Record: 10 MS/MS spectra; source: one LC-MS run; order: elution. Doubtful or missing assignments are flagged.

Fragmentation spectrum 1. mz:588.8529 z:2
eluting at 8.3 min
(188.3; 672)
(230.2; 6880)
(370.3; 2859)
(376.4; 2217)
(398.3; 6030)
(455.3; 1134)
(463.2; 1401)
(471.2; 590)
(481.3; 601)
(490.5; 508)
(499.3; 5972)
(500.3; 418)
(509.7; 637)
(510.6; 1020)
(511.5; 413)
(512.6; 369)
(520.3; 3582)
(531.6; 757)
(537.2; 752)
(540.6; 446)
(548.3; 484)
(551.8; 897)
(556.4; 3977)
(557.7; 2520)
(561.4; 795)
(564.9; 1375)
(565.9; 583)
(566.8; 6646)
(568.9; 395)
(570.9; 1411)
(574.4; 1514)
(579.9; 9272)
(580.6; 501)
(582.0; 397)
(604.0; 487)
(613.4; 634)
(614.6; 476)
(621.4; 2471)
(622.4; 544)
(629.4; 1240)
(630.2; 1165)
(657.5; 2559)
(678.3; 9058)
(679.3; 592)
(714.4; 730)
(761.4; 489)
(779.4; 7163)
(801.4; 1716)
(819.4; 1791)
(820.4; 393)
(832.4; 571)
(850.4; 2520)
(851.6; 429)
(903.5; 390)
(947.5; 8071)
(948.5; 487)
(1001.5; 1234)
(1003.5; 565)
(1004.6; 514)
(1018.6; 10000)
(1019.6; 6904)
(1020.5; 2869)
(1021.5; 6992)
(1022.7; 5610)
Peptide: (tmt)-PATGTGSK(tmt) [99%]
Peak labels:
a_2 370.3
y_1 376.4
b_2 398.3
y_2 463.2
a_3 471.2
b_3-H2O 481.3
b_3 499.3
b_3 M+1 500.3
y_3 520.3
b_4 556.4
precursor-H2O++ 579.9
y_4 621.4
y_4 M+1 622.4
a_5 629.4
b_5 657.5
y_5 678.3
y_5 M+1 679.3
b_6 714.4
y_6-H2O 761.4
y_6 779.4
b_7 801.4
y_7 850.4

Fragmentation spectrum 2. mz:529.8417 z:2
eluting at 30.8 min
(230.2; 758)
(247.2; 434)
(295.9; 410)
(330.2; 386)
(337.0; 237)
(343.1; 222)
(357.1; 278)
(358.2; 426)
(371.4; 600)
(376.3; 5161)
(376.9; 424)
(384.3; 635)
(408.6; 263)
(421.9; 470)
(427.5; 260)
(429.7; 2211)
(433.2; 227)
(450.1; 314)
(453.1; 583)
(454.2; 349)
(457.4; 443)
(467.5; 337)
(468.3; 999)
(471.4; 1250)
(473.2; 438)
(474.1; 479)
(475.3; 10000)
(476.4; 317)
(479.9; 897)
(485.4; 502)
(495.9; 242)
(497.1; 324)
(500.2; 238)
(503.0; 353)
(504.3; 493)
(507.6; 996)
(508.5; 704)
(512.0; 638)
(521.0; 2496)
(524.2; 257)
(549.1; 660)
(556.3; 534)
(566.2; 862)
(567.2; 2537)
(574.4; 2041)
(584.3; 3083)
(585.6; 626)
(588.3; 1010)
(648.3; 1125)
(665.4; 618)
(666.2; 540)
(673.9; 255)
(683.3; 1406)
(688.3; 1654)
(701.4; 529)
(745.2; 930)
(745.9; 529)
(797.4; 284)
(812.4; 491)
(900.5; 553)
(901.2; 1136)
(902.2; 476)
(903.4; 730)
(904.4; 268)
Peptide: ISIGNVVK(tmt) [99%]
Peak labels:
y_1-H2O 358.2
y_1 376.3
y_6++ 429.7
y_2-H2O 457.4
b_5-NH3 468.3
y_2 475.3
y_2 M+1 476.4
b_5 485.4
precursor-H2O++ 521.0
y_3 574.4
b_6 584.3
b_7-H2O 665.4
b_7 683.3
y_4 688.3

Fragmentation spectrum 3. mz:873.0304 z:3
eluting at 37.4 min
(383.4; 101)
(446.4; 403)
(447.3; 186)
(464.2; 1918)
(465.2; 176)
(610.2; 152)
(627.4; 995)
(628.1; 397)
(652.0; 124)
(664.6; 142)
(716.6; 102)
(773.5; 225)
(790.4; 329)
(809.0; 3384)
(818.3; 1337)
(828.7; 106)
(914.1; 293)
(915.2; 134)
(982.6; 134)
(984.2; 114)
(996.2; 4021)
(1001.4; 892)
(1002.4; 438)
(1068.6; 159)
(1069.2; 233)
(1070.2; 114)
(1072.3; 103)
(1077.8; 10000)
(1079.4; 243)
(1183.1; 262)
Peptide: (tmt)-DGPM(ox)C(cam)MHDNQGGAPNYYPNSF [50%]; (tmt)-DGPMC(cam)M(ox)HDNQGGAPNYYPNSF [35%]
The fragments leave the site open.
Peak labels (best match):
y_4-H2O 446.4
y_4 464.2
y_4 M+1 465.2
y_5 627.4
y_6 790.4
b_13++ 809.0
b_16++ 996.2
y_8 1001.4
y_8 M+1 1002.4
b_17++ 1077.8
b_19++ 1183.1

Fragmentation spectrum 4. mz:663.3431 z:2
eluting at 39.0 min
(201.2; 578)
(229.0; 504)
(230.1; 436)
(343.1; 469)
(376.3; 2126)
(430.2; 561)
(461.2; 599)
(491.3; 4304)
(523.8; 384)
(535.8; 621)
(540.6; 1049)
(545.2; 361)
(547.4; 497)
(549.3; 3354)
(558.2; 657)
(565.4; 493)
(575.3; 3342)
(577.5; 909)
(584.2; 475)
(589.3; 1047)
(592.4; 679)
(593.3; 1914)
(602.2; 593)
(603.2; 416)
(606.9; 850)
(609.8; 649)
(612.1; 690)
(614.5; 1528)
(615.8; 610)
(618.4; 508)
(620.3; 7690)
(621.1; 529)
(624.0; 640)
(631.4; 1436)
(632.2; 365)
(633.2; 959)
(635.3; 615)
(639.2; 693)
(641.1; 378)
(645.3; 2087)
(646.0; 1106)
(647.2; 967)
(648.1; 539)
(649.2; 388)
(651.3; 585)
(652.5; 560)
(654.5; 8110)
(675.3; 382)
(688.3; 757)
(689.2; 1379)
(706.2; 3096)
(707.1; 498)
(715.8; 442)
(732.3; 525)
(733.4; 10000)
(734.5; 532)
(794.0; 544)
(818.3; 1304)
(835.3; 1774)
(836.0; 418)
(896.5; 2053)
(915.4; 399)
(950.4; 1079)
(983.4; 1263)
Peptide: DLNSYLEDK(tmt) [99%]
Peak labels:
a_2 201.2
b_2 229.0
b_3 343.1
y_1 376.3
b_4 430.2
y_2 491.3
y_7++ 549.3
b_5-H2O 575.3
b_5 593.3
y_3 620.3
y_3 M+1 621.1
precursor-H2O++ 654.5
b_6-H2O 688.3
b_6-NH3 689.2
b_6 706.2
b_6 M+1 707.1
y_4 733.4
y_4 M+1 734.5
b_7-NH3 818.3
b_7 835.3
y_5 896.5
b_8 950.4
y_6 983.4

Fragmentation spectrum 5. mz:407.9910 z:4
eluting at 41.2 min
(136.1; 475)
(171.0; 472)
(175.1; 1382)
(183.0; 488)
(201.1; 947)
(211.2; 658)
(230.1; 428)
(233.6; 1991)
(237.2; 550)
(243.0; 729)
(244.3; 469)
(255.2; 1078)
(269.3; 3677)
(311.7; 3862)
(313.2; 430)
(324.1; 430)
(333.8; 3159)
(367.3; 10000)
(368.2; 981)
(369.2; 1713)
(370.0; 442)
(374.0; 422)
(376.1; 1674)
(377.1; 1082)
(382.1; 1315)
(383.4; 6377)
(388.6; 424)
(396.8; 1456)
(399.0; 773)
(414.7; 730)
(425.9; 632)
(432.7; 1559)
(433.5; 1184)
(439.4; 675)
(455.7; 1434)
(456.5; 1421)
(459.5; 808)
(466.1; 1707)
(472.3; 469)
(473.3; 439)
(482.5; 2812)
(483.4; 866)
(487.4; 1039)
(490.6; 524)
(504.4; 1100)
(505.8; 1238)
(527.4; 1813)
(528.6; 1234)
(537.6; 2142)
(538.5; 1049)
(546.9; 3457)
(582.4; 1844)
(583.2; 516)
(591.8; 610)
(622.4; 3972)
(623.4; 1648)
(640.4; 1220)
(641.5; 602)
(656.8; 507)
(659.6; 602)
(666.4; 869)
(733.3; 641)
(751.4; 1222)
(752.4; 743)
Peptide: (tmt)-HVAEVLEYT(-h2o)K(tmt) [90%]
Peak labels:
immonium Y 136.1
b_2++ 233.6
b_3++ 269.3
y_3++ 311.7
b_4++ 333.8
b_1 367.3
b_1 M+1 368.2
b_5++ 383.4
y_5++ 432.7
y_2 459.5
b_2 466.1
y_6++ 482.5
b_7++ 504.4
y_7++ 546.9
y_8++ 582.4
y_3 622.4
y_3 M+1 623.4
b_4 666.4
y_4 751.4
y_4 M+1 752.4

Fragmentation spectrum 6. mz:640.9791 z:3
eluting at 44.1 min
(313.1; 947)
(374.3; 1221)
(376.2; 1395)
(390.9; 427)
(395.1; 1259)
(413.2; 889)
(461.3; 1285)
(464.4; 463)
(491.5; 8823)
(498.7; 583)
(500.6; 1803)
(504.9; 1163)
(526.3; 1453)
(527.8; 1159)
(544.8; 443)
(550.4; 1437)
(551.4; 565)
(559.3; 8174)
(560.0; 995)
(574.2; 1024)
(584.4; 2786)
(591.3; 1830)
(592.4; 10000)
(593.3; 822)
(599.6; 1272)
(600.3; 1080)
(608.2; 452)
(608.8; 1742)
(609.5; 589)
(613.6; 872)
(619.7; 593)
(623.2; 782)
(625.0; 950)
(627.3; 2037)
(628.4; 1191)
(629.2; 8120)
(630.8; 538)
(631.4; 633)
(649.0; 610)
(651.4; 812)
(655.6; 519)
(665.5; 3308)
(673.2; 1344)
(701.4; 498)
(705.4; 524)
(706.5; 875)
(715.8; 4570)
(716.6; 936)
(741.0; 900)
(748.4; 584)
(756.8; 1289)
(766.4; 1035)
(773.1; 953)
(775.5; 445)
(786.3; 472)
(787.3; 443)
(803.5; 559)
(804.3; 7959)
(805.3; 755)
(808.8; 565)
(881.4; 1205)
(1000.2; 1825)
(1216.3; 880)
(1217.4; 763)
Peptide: QDM(ox)PNAMPVSELTDK(tmt) [99%]
Peak labels:
y_1 376.2
b_3 390.9
y_6++ 461.3
y_2 491.5
b_9++ 500.6
y_8-H2O++ 550.4
y_8++ 559.3
a_5 or y_3-H2O 574.2
y_3 592.4
y_3 M+1 593.3
b_11++ 608.8
y_9++ 625.0
y_10-H2O++ 651.4
b_12++ 665.5
b_6 673.2
y_4 705.4
b_13++ 715.8
y_12++ 766.4
b_7-H2O 786.3
b_7 804.3
b_7 M+1 805.3
b_9 1000.2
b_11 1216.3
b_11 M+1 1217.4

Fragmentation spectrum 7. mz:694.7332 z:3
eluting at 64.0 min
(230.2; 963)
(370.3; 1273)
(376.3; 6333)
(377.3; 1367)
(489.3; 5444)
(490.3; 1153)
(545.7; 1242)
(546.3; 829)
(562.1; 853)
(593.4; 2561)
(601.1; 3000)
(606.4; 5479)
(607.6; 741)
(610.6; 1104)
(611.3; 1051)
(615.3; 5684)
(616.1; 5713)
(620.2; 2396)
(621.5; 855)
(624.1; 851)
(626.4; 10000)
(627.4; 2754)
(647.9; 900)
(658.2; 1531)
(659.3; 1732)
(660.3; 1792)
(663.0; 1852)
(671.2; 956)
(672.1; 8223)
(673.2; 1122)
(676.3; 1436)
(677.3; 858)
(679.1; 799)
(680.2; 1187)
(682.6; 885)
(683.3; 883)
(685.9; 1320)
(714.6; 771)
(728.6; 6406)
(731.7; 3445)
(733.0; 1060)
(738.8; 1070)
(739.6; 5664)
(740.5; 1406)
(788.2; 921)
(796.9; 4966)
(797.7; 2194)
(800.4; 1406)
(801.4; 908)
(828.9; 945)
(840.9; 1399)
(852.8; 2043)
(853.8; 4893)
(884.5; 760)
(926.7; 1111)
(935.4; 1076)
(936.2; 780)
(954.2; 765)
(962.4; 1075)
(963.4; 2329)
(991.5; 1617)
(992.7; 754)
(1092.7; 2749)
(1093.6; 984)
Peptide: (tmt)-FQDIEETHLIHIK(tmt) via the M+1 peak [99%]
Peak labels:
y_4++ 370.3
y_1 376.3
y_2 489.3
y_2 M+1 490.3
b_8-H2O++ 606.4
y_8++ 610.6
b_8++ 615.3
y_3 626.4
y_3 M+1 627.4
b_9-H2O++ 663.0
b_9++ 672.1
b_10++ 728.6
y_10++ 731.7
y_4 739.6
y_4 M+1 740.5
b_11++ 796.9
y_5 or y_12++ 852.8
b_12++ 853.8
b_6 991.5
b_6 M+1 992.7
b_7 1092.7
b_7 M+1 1093.6

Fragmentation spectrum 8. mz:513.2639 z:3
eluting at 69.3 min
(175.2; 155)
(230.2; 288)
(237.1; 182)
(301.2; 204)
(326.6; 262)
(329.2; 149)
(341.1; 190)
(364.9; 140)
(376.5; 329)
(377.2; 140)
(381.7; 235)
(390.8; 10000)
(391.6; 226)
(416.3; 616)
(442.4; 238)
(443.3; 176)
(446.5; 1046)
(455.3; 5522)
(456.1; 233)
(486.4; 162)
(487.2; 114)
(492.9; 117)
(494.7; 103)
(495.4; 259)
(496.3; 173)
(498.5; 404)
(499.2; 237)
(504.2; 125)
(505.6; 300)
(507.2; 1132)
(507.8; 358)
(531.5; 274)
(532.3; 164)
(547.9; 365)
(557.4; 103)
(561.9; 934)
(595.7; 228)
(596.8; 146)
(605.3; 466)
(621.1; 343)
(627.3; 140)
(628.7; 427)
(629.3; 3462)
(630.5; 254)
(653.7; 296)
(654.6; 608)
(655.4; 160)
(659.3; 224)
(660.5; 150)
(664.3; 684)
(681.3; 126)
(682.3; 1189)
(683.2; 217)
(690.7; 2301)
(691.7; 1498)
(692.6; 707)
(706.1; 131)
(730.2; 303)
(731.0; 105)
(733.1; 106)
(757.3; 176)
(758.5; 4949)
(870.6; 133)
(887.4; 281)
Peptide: none found

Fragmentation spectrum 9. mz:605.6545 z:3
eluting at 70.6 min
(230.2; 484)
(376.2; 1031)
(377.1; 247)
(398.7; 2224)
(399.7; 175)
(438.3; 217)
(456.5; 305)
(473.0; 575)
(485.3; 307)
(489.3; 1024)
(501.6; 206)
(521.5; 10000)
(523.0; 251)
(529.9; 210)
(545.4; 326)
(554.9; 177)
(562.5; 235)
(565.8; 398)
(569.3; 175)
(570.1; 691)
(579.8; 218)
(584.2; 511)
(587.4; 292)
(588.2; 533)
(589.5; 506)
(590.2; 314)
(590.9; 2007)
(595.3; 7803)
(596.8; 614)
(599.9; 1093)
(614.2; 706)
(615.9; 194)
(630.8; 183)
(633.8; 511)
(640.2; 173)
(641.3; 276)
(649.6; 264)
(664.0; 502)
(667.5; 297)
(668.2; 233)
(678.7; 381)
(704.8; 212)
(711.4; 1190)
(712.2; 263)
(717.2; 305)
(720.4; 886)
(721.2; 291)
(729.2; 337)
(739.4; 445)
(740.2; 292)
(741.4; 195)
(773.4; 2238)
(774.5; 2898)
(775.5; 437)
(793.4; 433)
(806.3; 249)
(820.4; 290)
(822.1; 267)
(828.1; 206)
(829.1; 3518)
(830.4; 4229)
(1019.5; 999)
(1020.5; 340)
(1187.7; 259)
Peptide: (tmt)-SNNVEMDWVLK(tmt) and a sodium ion in place of a proton (+21.982 Da), position not fixed by the fragments [90%]
Peak labels:
y_1 376.2
y_1 M+1 377.1
y_2 489.3
b_7++ or y_6++ 521.5
b_3 545.4
precursor-H2O+++ 599.9
b_8++ 614.2
b_10-H2O++ 711.4
b_10++ 720.4
b_5 773.4
y_4 774.5
y_4 M+1 775.5

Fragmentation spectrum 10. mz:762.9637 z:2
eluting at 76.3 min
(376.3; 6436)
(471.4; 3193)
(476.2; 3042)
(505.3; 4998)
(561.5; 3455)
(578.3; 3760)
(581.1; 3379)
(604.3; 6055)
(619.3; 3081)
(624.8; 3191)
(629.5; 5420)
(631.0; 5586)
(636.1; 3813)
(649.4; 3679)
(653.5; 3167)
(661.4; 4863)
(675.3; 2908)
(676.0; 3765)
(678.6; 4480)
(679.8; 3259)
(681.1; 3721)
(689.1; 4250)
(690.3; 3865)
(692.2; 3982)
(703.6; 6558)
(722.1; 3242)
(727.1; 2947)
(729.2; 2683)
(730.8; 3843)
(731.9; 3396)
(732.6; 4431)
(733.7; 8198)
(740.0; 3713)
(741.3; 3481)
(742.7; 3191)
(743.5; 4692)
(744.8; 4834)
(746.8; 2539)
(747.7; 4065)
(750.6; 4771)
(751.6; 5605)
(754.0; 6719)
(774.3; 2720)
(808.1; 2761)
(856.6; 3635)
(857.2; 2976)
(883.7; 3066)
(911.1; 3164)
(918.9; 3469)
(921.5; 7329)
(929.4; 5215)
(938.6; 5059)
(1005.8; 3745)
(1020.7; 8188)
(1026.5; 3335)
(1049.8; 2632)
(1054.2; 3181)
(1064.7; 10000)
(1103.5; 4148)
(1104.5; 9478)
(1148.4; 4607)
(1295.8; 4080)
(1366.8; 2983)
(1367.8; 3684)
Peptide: (tmt)-FVQGIFVEK(tmt) [99%]
Peak labels:
y_1 376.3
b_2 476.2
y_2 505.3
y_3 or b_3 604.3
b_4 661.4
y_4 751.6
precursor-H2O++ 754.0
b_5 774.3
y_6 or b_6 921.5
y_7 1049.8
y_8 1148.4

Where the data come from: Species listed for the study: Homo sapiens and Mus musculus. The study asks how the CTLH (GID) ubiquitin ligase complex, directed by YPEL5, eliminates RNA-regulatory proteins during late erythropoiesis. These runs are the 12 basic reversed-phase fractions of one TMT-multiplexed proteomics experiment on sorted blood reticulocytes, apparently comparing mice deficient in UBE2H or MAEA (CTLH pathway components) with controls. Sample details: material: sorted blood reticulocytes; method: TMT multiplexed, SPS-MS3 with FAIMS; fraction: BPRP fraction 06. Digestion: trypsin. Which fragmentation method? CID. The fragment scans are low resolution (about ±0.5 m/z).